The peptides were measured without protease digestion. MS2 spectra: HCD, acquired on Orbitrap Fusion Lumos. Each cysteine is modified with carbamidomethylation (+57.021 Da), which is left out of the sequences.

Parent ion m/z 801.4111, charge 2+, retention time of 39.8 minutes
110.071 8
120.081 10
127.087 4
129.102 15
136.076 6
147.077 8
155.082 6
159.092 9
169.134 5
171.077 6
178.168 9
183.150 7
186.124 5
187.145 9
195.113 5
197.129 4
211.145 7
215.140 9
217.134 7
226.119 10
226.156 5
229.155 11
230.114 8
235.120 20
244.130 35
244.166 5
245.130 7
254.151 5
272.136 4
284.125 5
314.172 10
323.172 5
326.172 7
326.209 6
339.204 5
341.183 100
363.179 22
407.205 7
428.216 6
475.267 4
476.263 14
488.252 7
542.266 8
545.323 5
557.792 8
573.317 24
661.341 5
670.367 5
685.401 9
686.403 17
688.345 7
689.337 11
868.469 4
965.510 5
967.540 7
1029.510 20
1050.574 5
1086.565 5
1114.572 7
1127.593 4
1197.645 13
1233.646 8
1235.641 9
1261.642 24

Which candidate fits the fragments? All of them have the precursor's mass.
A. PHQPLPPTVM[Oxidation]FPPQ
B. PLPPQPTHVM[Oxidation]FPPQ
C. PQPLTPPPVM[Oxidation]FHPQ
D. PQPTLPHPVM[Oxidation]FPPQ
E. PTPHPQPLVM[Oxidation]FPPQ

PHQPLPPTVM[Oxidation]FPPQ, listed as A. The counts of b and y ions that match are 14 for A, 10 for B, 4 for C, 11 for D and 9 for E.

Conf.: 99%
Assigned peaks: 110.071 [immonium H], 120.081 [immonium F], 147.077 [y1], 183.150 [PL-28 internal], 195.113 [PP internal], 211.145 [PL internal], 217.134 [FP-28 internal], 226.119 [y2-18], 235.120 [b2], 244.130 [y2], 245.130 [FP internal], 323.172 [y3-18], 339.204 [QPL internal], 341.183 [y3], 363.179 [b3], 475.267 [b9-18^2+], 476.263 [HQPL internal], 488.252 [y4], 542.266 [PPTVM[Oxidation] internal], 545.323 [a5], 557.792 [b10^2+], 573.317 [b5], 670.367 [b6], 689.337 [PPTVM[Oxidation]F internal], 868.469 [b8], 965.510 [y9-64], 967.540 [b9], 1029.510 [y9], 1050.574 [b10-64], 1114.572 [b10], 1197.645 [b11-64], 1233.646 [a11], 1261.642 [b11]